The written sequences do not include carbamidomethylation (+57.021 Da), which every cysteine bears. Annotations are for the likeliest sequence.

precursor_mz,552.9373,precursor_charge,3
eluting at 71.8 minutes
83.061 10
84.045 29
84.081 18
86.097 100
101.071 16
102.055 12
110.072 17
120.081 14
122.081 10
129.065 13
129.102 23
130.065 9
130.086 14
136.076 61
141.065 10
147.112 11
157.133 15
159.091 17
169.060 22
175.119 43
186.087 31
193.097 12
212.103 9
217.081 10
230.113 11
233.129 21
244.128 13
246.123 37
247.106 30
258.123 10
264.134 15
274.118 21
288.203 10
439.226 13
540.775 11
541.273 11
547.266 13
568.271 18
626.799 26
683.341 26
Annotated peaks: 86.097: immonium L/I; 136.076: immonium Y; 175.119: y1; 84.045: immonium E-H2O; 626.799: y11 2+; 683.341: y12 2+; 274.118: b2-H2O; 568.271: y4; 101.071: a1; 264.134: a2; 547.266: parent-NH3 3+; 439.226: y3; 129.065: internal GA; 102.055: immonium E; 541.273: y9 2+ M+1; 540.775: y9 2+
Match: QYLGDREGAVETYR
ID confidence: high, 90%
Runners-up: none
Modifications: none
Chemical formula: C71H109N21O25
Precursor mass error: -0.2 ppm
Matched intensity: 53%
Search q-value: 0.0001
Precursor neutral mass: 1655.790 Da
Stretches of unproven order: Q1-Y2, G4-D5, R6-V10, T12-Y13

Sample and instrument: Experimental condition: organism: cyanobacterial consortium (Candidatus Phormidium alkaliphilum with heterotrophic bacteria); material: cell pellet; treatment: 13C-bicarbonate (2% 13C); setting: stirred photobioreactor, 16:8 h light:dark. Proteins were cut into peptides with trypsin. Measured on Q Exactive (HCD).